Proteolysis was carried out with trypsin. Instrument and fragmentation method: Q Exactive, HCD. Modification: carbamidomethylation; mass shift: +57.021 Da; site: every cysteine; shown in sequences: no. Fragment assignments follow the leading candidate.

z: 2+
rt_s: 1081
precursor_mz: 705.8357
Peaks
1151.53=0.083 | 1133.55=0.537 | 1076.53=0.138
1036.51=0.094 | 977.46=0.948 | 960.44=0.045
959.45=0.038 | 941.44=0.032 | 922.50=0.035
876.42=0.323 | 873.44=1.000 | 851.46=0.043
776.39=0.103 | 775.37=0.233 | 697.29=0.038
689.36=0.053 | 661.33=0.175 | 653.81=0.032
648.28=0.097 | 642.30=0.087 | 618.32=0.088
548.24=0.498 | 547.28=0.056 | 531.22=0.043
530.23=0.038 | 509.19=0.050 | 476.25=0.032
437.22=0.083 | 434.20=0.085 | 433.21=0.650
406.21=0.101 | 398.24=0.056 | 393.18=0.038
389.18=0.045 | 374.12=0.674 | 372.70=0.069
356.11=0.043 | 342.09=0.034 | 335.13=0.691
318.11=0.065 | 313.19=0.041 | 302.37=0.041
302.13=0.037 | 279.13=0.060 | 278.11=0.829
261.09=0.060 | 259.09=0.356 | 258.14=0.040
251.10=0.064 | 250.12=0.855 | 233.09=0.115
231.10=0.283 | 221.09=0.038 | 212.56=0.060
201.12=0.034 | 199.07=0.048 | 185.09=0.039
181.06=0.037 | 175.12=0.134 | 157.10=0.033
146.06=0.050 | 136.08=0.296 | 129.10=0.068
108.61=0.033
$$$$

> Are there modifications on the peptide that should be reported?
Yes, this peptide has deamidation on N9.

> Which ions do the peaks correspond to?
- 129.10: internal GV-CO
- 136.08: immonium Y
- 157.10: internal GV
- 175.12: y1
- 201.12: internal VT
- 221.09: internal YG
- 250.12: a2
- 258.14: internal GVT
- 261.09: b2-NH3
- 278.11: b2
- 318.11: b3-NH3
- 335.13: b3
- 406.21: a4
- 433.21: y4
- 434.20: b4
- 530.23: y5-H2O
- 531.22: y5-NH3
- 548.24: y5
- 661.33: y6
- 775.37: y7
- 876.42: y8
- 959.45: y9-H2O
- 960.44: b9-H2O
- 977.46: y9
- 1076.53: y10
- 1133.55: y11

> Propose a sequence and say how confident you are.
NYGVTTNLN[Deamidated]GSNR [near certain, 98%]